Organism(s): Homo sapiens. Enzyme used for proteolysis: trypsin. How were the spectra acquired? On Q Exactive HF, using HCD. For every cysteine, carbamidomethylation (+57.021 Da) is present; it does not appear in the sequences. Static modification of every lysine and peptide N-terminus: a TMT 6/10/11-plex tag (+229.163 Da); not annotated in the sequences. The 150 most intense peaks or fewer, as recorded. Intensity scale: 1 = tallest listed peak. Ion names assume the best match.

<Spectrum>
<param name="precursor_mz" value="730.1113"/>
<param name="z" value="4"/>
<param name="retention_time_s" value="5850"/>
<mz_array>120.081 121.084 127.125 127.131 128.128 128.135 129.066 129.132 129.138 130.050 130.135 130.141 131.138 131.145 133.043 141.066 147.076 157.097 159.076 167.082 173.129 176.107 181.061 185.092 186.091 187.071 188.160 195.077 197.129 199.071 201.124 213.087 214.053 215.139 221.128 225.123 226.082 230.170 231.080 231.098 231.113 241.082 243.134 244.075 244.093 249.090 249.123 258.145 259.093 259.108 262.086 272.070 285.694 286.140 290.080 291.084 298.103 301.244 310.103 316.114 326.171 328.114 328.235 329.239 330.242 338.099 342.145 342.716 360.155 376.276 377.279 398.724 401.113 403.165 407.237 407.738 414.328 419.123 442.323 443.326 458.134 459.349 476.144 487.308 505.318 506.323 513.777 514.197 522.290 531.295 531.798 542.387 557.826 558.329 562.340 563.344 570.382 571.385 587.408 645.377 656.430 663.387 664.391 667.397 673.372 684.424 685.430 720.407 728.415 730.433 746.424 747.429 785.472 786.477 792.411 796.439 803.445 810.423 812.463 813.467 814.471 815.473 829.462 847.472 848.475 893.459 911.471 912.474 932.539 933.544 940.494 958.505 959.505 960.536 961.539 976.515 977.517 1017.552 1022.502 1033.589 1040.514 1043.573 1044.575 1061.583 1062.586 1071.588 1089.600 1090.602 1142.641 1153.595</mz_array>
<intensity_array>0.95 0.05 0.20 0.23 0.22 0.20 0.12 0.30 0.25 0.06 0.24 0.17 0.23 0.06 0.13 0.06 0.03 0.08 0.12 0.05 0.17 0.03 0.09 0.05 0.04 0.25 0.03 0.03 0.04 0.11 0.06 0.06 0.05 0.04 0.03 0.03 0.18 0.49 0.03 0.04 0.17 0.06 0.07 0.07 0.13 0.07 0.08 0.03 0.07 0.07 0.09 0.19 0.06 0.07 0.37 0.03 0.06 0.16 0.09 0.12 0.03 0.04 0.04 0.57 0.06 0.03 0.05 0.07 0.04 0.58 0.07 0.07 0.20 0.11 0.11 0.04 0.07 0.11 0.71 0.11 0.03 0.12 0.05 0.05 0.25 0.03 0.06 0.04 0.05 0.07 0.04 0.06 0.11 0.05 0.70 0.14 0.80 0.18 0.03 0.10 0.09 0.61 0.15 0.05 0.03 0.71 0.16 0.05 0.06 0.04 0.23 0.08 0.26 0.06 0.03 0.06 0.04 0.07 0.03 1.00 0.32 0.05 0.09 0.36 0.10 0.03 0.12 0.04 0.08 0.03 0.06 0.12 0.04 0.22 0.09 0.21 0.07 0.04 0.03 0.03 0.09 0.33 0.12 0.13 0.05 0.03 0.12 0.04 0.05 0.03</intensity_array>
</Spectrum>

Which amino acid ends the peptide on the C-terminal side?
K, lysine.

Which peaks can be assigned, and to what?
Imm-F = 120.081, Imm-F 13C = 121.084, tag reporter = 127.125, tag reporter = 127.131, tag reporter = 128.128, tag reporter = 128.135, tag reporter = 129.132, tag reporter = 129.138, tag reporter = 130.135, tag reporter = 130.141, tag reporter = 131.138, tag reporter = 131.145, Imm-C(cam) = 133.043, internal TG-18 = 141.066, internal VG = 157.097, internal TG = 159.076, internal TV-28 = 173.129, internal GE = 187.071, internal TV = 201.124, internal ET-18 = 213.087, internal EL-28 = 215.139, internal FT-28 = 221.128, internal EL-18 = 225.123, internal NE-18 = 226.082, tag ion = 230.170, internal TM[Oxidation]-18 = 231.080, internal ET = 231.098, internal FT-18 = 231.113, internal EE-18 = 241.082, internal EL = 243.134, internal NE = 244.093, internal TM[Oxidation] = 249.090, internal FT = 249.123, internal TVG = 258.145, internal EE = 259.093, internal EC-28 = 262.086, internal EC-18 = 272.070, internal VGE = 286.140, internal EC = 290.080, internal EC 13C = 291.084, internal GEE-18 = 298.103, a1 = 301.244, internal GEE = 316.114, b1 = 329.239, b1 13C = 330.242, y1 = 376.276, y1 13C = 377.279, internal EEC-18 = 401.113, internal CEL = 403.165, a2 = 414.328, internal EEC = 419.123, b2 = 442.323, b2 13C = 443.326, internal GEEC = 476.144, y2-18 = 487.308, y2 = 505.318, y2 13C = 506.323, a3 = 542.387, y3 = 562.340, y3 13C = 563.344, b3 = 570.382, b3 13C = 571.385, y4-18 = 645.377, a4 = 656.430, y4 = 663.387, y4 13C = 664.391, b4-17 = 667.397, b4 = 684.424, b4 13C = 685.430, y5-64 = 746.424, y5-64 13C = 747.429, a5 = 785.472, a5 13C = 786.477, y5-18 = 792.411, b5-17 = 796.439, y5 = 810.423, b5 = 813.467, b5 13C = 814.471, b5 13C2 = 815.473, y6-64 = 847.472, y6-64 13C = 848.475, y6-18 = 893.459, y6 = 911.471, y6 13C = 912.474, a6 = 932.539, a6 13C = 933.544, b6 = 960.536, b6 13C = 961.539, y7-64 = 976.515, y7-64 13C = 977.517, y7-18 = 1022.502, a7 = 1033.589, y7 = 1040.514, b7-18 = 1043.573, b7-18 13C = 1044.575, b7 = 1061.583, b7 13C = 1062.586, y8-64 = 1089.600, y8-64 13C = 1090.602, b8-18 = 1142.641, y8 = 1153.595

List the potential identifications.
#1 VIQNEFTVGEECELETM[Oxidation]TGEK (very strong, 99%)

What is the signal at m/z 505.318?
The signal at m/z 505.318 is annotated y2: the last 2 residues (EK), charge 1+.

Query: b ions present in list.
b1, b2, b3, b4, b5, b6 and b7.

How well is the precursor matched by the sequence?
Error +0.8 ppm vs. calculated m/z 730.1107.

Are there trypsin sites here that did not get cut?
No.